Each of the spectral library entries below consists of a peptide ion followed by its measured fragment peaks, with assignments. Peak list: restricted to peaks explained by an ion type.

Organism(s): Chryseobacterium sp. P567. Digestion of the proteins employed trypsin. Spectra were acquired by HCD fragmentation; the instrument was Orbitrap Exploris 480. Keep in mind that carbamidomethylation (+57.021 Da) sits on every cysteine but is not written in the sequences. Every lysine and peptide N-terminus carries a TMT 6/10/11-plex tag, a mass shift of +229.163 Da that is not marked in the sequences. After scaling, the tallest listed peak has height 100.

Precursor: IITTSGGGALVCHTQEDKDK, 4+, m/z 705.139
(110.071 27%) Imm-H
(133.043 12%) Imm-C(cam)
(230.170 34%) tag ion
(298.096 11%) internal CH
(343.254 18%) b1
(376.276 35%) y1
(424.784 26%) y3++
(456.338 19%) b2
(482.297 9%) y4++
(486.937 15%) y8+++
(540.280 21%) y9+++
(546.819 10%) y5++
(557.386 15%) b3
(610.848 28%) y6++
(658.433 16%) b4
(661.372 79%) y7++
(700.637 17%) precursor-H2O++++
(700.888 15%) precursor-NH3++++
(720.895 11%) y8-H2O++
(729.901 62%) y8++
(800.911 12%) y9-H2O++
(801.407 14%) y9-NH3++
(809.916 100%) y9++
(848.560 9%) y3
(859.445 48%) y10++
(915.992 15%) y11++
(916.529 46%) b8
(987.567 75%) b9
(1100.651 35%) b10
(1199.719 13%) b11
Chance of being right: 0.99